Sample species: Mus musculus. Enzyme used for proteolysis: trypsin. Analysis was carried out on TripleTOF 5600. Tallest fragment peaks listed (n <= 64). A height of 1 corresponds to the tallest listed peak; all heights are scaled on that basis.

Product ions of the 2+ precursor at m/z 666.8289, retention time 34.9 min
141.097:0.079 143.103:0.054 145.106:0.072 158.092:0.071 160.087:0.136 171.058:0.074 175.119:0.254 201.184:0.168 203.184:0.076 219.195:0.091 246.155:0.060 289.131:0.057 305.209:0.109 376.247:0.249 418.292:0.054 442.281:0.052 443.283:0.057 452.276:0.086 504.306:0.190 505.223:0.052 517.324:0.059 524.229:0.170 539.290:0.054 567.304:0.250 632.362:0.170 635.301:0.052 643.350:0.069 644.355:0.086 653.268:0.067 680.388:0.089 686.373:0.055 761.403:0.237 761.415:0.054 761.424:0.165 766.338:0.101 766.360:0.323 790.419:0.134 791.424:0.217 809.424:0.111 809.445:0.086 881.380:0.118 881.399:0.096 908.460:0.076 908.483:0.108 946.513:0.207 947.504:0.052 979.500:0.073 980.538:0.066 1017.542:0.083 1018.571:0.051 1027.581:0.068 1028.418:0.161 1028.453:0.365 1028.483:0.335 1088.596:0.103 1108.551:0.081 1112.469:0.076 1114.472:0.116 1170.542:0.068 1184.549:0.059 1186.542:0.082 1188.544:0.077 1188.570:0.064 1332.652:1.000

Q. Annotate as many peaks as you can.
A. y(1) (175.119) | y(4) (524.229) | y(5) (653.268) | y(6) (766.360) | y(7) (881.380) | b(1) (452.276) | b(2) (567.304) | b(3) (680.388) | b(4) (809.445) | y(1)-17 (158.092) | y(2)-17 (289.131) | b(4)-18 (791.424) | precursor (1332.652) | intact tag (305.209)

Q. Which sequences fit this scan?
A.
- [iTRAQ8plex]-FDIEMSMR (prob. 99%)

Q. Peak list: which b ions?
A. b1, b2, b3 and b4.

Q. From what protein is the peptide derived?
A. Neurolysin, mitochondrial (Nln, Q91YP2), residues 132 to 139.

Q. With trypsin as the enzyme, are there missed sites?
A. Missed cleavages: none.

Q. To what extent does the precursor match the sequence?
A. The error is -6.6 ppm relative to the theoretical m/z of 666.8333.